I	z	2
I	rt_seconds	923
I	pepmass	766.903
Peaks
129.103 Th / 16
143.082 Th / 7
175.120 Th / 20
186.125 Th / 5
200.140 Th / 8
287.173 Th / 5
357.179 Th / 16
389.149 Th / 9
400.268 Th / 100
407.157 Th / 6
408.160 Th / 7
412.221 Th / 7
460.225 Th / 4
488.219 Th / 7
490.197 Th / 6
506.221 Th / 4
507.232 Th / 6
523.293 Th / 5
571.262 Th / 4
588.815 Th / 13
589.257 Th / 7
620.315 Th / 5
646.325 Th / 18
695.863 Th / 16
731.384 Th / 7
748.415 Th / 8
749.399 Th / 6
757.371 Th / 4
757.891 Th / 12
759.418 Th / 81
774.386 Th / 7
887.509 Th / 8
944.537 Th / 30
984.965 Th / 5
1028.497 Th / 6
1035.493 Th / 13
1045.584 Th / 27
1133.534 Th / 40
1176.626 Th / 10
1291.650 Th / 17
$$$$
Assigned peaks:
- y1, 175.120
- y3, 400.268
- y6, 759.418
- y7, 887.509
- y8, 944.537
- y9, 1045.584
- y9++, 523.293
- y10, 1176.626
- y10++, 588.815
- y11, 1291.650
- y11++, 646.325
- y12++, 695.863
- y13++, 731.384
- b2, 143.082
- b4, 357.179
- b5, 488.219
- b8, 774.386
- b11, 1133.534
- b6-H2O, 571.262
- a5, 460.225
- precursor-H2O++, 757.891
- int GK, 186.125
- int TGK, 287.173
Top hit: AAVDMTGKPFDPKR, 0.99
Molecular formula: C67H109N19O20S
Cleavages seen: 10 of 13
Organism: Nitratidesulfovibrio vulgaris
Measured neutral mass: 1531.791 Da

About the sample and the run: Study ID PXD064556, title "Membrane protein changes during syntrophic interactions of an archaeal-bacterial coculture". The study's record names Nitratidesulfovibrio vulgaris str. Hildenborough and Methanococcus maripaludis S2. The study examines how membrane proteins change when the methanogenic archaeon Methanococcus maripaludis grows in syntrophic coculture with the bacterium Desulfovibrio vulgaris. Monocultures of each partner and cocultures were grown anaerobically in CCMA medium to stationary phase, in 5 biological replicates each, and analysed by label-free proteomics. Proteins were subjected to digestion with trypsin. The mass spectrometer used was Orbitrap Exploris 480, with HCD as the fragmentation method.